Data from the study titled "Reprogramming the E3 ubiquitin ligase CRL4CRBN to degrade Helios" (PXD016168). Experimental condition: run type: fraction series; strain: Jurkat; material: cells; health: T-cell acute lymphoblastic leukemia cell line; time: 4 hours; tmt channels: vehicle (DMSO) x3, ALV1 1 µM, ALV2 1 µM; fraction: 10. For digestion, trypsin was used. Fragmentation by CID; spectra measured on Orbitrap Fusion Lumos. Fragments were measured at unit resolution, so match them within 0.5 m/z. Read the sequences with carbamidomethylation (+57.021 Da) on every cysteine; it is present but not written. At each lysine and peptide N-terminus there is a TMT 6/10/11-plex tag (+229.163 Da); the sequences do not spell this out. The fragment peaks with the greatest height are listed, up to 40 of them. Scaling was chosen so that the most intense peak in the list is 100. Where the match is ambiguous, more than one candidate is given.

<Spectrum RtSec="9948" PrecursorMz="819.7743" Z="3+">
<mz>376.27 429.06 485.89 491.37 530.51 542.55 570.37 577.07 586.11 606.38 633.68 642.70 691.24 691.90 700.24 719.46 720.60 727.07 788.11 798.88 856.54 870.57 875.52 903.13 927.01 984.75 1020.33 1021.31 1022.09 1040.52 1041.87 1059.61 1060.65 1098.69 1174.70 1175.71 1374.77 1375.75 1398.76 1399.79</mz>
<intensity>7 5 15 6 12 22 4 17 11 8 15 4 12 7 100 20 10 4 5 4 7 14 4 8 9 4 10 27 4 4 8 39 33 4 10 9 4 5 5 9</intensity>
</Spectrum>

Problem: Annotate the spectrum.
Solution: 376.27 [y1], 485.89 [b7++], 491.37 [y2], 530.51 [y8++], 542.55 [b8++], 577.07 [b9-H2O++], 586.11 [b9++], 606.38 [y3 or b4], 633.68 [b10-H2O++], 642.70 [b10++], 691.24 [b11-H2O++ or b11-NH3++], 700.24 [b11++], 719.46 [y4 or b5], 856.54 [b6], 875.52 [y6], 1041.87 [b18++], 1059.61 [y8], 1060.65 [y8 isotope], 1174.70 [y9], 1175.71 [y9 isotope], 1374.77 [y11], 1398.76 [b11]

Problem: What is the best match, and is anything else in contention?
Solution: GDGFIHNLSLDPSGVLDDK - 99%

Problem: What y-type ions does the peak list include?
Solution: y1, y2, y6, y8, y9 and y11.

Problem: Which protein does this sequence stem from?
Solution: Probable helicase senataxin (SETX, Q7Z333), residues 834 to 852.

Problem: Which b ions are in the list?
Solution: b6, b7, b8, b9, b10, b11 and b18.

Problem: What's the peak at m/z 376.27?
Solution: The ion observed at m/z 376.27 is y1. It represents the last residue (K), charge 1+.